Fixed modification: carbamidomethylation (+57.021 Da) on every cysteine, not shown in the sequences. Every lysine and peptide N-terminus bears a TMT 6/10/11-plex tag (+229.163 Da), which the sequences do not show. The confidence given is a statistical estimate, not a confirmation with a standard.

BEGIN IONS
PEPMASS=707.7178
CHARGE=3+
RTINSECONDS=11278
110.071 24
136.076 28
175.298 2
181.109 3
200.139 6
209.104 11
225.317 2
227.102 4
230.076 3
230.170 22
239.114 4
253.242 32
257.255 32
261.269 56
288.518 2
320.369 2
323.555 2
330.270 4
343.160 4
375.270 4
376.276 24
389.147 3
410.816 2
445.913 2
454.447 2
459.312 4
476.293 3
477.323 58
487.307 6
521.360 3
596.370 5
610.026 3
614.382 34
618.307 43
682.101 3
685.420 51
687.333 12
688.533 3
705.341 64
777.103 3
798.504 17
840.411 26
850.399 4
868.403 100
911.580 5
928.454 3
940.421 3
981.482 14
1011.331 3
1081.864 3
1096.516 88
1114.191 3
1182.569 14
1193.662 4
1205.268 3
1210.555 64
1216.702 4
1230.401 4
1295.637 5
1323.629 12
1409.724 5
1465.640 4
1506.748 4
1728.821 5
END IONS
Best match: SWDSYIDNLIAHTK
Conf.: 99%
Monoisotopic mass: 2120.1308 Da
Protein match: Profilin (MGAL_10B041021, A0A8B6FT25)
Residues: 2-15
Protein's organism: Mytilus galloprovincialis
Order not fixed by the main ion series: S1-D3
Identified fragments: imm(H) = 110.071, imm(Y) = 136.076, int(AH-28) = 181.109, int(AH) = 209.104, int(DN) = 230.076, cleaved tag = 230.170, int(HT) = 239.114, int(IDN) = 343.160, y1 = 376.276, int(WDS) = 389.147, y2-18 = 459.312, y2 = 477.323, y3-18 = 596.370, y3 = 614.382, b3 = 618.307, y4 = 685.420, b4-18 = 687.333, b4 = 705.341, y5 = 798.504, a5 = 840.411, b5-18 = 850.399, b5 = 868.403, y6 = 911.580, b6 = 981.482, b7 = 1096.516, a8 = 1182.569, b8 = 1210.555

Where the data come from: The sample under study is from Mytilus galloprovincialis. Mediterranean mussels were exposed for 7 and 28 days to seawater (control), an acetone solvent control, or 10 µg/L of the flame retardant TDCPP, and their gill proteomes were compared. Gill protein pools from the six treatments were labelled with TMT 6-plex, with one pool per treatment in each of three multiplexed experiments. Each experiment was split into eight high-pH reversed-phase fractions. Sample conditions: run type: fraction series; material: gills; mixed conditions: control, solvent control (acetone) and TDCPP 10 µg/L at 7 and 28 days; extract: high pH reversed-phase peptide fraction; fraction: fraction 6. Digest: trypsin. Spectra from LTQ Orbitrap Elite.